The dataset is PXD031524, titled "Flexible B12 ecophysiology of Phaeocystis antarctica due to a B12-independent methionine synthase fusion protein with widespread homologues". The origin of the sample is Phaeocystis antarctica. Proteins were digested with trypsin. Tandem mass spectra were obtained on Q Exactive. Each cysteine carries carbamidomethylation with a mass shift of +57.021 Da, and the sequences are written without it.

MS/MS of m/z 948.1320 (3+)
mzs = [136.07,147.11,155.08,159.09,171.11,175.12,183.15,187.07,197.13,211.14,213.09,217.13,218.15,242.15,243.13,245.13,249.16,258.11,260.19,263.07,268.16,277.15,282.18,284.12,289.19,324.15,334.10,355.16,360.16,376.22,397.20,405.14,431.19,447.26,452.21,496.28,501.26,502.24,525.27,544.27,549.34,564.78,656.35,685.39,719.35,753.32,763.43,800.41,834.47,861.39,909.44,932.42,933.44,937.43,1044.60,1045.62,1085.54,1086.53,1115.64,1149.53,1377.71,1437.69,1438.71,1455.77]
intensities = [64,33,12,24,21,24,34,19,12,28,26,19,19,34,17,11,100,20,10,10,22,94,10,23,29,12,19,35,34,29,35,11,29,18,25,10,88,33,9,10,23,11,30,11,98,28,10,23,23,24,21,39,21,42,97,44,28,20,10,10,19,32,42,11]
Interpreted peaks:
* 147.11 = y1
* 218.15 = y2
* 289.19 = y3
* 501.26 = y5
* 685.39 = y7
* 800.41 = y8
* 1437.69 = y13
* 719.35 = y13²⁺
* 245.13 = b2
* 502.24 = b4
* 861.39 = b7
* 932.42 = b8
* 217.13 = a2
* 258.11 = int DAA
* 282.18 = int ALP
* 284.12 = int PDA
* 324.15 = int PPE
* 360.16 = int PFD
* 397.20 = int DALP
* 431.19 = int APFD
* 452.21 = int PPEQ
* 544.27 = int PFDAI
* 753.32 = int PPEQWD
* 159.09 = imm W
* 1438.71 = y13 M+1
Possible peptides:
  FPWAPFDAITATSPPEQWDALPDAAK - 90%
Elemental formula: C134H188N30O39
Monoisotopic mass: 2841.3650 Da
Mass error: +3.2 ppm
Backbone bonds with an ion: 11 of 25
From protein: Chloroplast light harvesting protein (PANT1444_LOCUS19398, A0A7S0I1R4)
Species: Phaeocystis antarctica
Observed mass: 2841.374 Da
Order not shown by the fragments: F1-P2, W3-A4, P5-D7, I9-S13, P14-W18, A20-L21, P22-D23